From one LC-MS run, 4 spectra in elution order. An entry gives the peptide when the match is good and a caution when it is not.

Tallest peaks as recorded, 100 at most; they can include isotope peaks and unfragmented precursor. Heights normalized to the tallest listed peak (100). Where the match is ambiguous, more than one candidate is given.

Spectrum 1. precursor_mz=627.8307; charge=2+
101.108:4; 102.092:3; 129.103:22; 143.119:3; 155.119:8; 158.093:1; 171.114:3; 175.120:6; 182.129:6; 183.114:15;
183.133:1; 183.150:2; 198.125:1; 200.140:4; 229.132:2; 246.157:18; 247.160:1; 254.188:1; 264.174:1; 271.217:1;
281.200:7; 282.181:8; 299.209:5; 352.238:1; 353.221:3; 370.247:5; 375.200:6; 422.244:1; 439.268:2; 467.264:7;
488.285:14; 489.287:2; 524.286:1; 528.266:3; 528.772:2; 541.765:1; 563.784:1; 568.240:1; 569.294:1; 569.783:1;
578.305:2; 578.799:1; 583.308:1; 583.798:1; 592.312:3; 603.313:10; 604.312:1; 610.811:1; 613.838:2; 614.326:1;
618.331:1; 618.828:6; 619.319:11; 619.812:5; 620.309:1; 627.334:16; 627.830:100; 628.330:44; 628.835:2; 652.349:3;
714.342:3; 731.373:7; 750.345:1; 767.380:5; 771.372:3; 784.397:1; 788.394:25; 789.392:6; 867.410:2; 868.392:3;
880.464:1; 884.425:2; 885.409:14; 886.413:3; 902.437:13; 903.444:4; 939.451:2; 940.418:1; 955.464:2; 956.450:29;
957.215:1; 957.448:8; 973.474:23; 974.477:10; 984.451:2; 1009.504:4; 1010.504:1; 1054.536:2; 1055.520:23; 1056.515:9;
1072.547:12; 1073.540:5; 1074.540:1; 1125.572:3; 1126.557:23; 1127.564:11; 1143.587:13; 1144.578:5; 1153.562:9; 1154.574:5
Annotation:
101.108,a1
143.119,internal AV-CO
158.093,y1-NH3
171.114,internal AV
175.120,y1
182.129,b2-H2O
183.114,b2-NH3
183.133,b2-H2O iso1
200.140,b2
229.132,y2-NH3
246.157,y2
247.160,y2 iso1
271.217,a3
281.200,b3-H2O
282.181,b3-NH3
299.209,b3
352.238,b4-H2O
353.221,b4-NH3
370.247,b4
375.200,y3
439.268,a5
467.264,b5
488.285,y4
489.287,y4 iso1
524.286,b6
528.266,y10^2
528.772,y10^2 iso1
563.784,y11^2
603.313,y5
604.312,y5 iso1
618.828,parent-H2O^2
619.319,parent-NH3^2
627.830,parent^2
628.330,parent^2 iso1
628.835,parent^2 iso2
652.349,b7
714.342,y6-NH3
731.373,y6
750.345,b8-NH3
767.380,b8
771.372,y7-NH3
788.394,y7
789.392,y7 iso1
867.410,y8-H2O
868.392,y8-NH3
880.464,b9
885.409,y8
886.413,y8 iso1
956.450,y9
957.448,y9 iso1
1009.504,b10
1010.504,b10 iso1
1055.520,y10
1056.515,y10 iso1
1126.557,y11
1127.564,y11 iso1
ID: KAVAN[-17.0265]GQDIEAR
Probability: 75%

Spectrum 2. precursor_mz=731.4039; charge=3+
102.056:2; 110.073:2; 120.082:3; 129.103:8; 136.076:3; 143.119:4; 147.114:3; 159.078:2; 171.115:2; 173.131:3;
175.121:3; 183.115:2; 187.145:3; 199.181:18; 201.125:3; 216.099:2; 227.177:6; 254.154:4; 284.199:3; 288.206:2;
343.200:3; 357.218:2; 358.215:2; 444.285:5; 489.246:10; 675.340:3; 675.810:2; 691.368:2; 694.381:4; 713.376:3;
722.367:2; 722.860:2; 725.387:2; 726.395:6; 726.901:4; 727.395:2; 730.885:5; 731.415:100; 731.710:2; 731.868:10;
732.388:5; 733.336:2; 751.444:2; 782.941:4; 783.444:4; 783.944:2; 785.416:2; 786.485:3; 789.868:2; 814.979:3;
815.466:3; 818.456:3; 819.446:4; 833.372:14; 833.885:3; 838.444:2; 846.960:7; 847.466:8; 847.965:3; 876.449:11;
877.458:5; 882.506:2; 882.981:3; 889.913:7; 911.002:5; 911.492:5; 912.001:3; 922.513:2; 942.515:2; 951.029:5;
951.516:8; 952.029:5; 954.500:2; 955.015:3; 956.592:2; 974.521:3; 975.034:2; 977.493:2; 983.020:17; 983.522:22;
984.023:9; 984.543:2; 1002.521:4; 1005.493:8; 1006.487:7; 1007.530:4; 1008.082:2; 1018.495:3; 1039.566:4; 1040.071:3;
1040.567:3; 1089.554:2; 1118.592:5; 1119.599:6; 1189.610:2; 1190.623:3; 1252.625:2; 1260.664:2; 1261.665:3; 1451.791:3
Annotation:
129.103,y1-H2O
136.076,imm(Y)
147.114,y1
199.181,a2
216.099,internal SGA
227.177,b2
284.199,b3
444.285,y4
725.387,parent-NH3^3
726.395,y13^2
726.901,y13^2 iso1
782.941,y14^2
783.444,y14^2 iso1
783.944,y14^2 iso2
786.485,y7
818.456,y15^2
838.444,y16-NH3^2
846.960,y16^2
847.466,y16^2 iso1
847.965,y16^2 iso2
911.002,y18^2
922.513,y19-CH4SO^2
951.029,y20-CH4SO^2
954.500,y19^2
956.592,y9
974.521,y20-NH3^2
983.020,y20^2
983.522,y20^2 iso1
984.023,y20^2 iso2
1039.566,y21^2
1040.071,y21^2 iso1
1040.567,y21^2 iso2
1451.791,y13
ID: ILGSGAGALGQM[+15.9949]YGLSRVPTVK at M+1
Probability: 99%
Modifications: oxidation on M12; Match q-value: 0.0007; Residues the ladder does not order: G5-A6, G10-Y13, G14-L15, S16-V18, P19-V21

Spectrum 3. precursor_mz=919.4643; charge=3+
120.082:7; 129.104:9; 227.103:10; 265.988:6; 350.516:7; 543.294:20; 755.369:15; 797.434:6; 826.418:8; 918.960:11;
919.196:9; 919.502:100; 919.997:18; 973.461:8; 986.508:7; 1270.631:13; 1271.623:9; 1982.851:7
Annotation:
120.082,imm(F)
227.103,internal PE
543.294,y5
755.369,y7
826.418,y8
973.461,y9
986.508,b8
1270.631,y12
1271.623,y12 iso1
ID: KNQELLMEMPASLPEAFAPDPEAAR at M+1
Probability: 90%
Modifications: none; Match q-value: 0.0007; Residues the ladder does not order: K1-E8, M9-L13, P14-A16, P19-D20, P21-R25

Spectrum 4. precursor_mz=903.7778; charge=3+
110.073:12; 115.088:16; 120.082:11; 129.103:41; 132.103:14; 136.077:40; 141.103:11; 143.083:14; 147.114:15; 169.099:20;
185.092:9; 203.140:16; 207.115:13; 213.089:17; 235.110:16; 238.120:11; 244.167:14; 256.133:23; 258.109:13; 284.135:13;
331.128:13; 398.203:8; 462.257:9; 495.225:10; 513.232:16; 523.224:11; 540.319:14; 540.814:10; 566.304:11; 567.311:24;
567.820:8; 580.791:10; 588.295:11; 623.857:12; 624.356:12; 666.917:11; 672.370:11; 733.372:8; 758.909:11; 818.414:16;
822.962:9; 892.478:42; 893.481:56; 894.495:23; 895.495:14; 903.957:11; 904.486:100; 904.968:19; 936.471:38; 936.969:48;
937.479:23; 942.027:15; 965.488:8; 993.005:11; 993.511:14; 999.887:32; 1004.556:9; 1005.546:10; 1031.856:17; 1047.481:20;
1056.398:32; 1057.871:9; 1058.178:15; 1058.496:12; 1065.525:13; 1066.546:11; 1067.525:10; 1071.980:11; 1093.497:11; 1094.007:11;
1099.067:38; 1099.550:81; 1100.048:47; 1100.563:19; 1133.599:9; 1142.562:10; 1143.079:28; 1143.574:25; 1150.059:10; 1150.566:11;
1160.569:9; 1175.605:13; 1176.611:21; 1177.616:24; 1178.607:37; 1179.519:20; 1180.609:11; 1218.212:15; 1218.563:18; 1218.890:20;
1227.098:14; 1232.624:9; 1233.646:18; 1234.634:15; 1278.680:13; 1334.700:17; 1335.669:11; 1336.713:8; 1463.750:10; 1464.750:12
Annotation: none made
ID: unassigned

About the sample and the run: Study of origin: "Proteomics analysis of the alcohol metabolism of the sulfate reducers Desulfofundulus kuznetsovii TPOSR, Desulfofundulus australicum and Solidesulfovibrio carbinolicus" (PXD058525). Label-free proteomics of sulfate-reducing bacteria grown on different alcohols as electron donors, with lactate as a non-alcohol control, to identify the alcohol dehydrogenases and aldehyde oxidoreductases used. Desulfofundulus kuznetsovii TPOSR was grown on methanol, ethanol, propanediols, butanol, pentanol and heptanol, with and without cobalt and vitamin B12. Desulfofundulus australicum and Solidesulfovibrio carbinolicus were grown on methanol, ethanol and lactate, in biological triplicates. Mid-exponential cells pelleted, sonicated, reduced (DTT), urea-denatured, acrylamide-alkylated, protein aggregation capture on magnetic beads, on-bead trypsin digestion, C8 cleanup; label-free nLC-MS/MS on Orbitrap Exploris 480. Conditions of this sample: material: cells; genotype: wild type; treatment: electron donor: methanol; dose: 20 mM; medium: sulfate basal medium with cobalt and vitamin B12; time: mid-exponential phase. The proteins were cleaved with trypsin. The instrument was Orbitrap Exploris 480, and the fragmentation method was HCD.